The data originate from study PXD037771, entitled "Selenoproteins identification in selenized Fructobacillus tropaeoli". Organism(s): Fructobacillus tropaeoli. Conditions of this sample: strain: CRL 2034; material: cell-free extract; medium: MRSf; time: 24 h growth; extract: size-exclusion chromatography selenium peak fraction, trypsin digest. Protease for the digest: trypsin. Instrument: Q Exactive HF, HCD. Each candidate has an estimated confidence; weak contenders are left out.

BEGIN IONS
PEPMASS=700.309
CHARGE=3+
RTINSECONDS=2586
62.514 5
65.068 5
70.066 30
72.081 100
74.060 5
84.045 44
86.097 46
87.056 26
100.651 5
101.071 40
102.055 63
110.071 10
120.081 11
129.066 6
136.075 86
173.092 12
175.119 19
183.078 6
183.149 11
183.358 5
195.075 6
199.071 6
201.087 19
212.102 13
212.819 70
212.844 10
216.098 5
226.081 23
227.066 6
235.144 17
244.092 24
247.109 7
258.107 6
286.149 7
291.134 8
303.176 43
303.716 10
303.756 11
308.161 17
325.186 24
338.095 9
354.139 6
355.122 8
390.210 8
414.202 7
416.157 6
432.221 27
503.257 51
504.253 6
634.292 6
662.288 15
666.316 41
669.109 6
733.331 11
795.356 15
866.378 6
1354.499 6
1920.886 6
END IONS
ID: VYDHFAQENEAEYAEQR - very high
Monoisotopic mass: 2097.9028 Da | Intensity explained: 67% | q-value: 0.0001 | Protein: Peptide chain release factor 1 (prfA, A0A3F3HEV7) | Taxon: Fructobacillus tropaeoli | Measured neutral mass: 2097.905 Da | Residues the ladder does not order: V1-F5, Q7-A11
Fragment annotation: 175.119: y1 +R, 303.176: y2 +Q, 432.221: y3 +E, 503.257: y4 +A, 666.316: y5 +Y, 795.356: y6 +E, 662.288: b5, 733.331: b6 +A, 286.149: y2-NH3, 414.202: y3-H2O, 235.144: a2, 634.292: a5, 173.092: internal EA-CO, 183.078: internal EA-H2O, 201.087: internal EA, 216.098: internal EN-CO, 226.081: internal EN-H2O, 244.092: internal EN, 258.107: internal QE, 416.157: internal YDH, 72.081: imm. V, 84.045: imm. E-H2O, 87.056: imm. N, 101.071: imm. Q, 102.055: imm. E, 110.071: imm. H, 120.081: imm. F, 136.075: imm. Y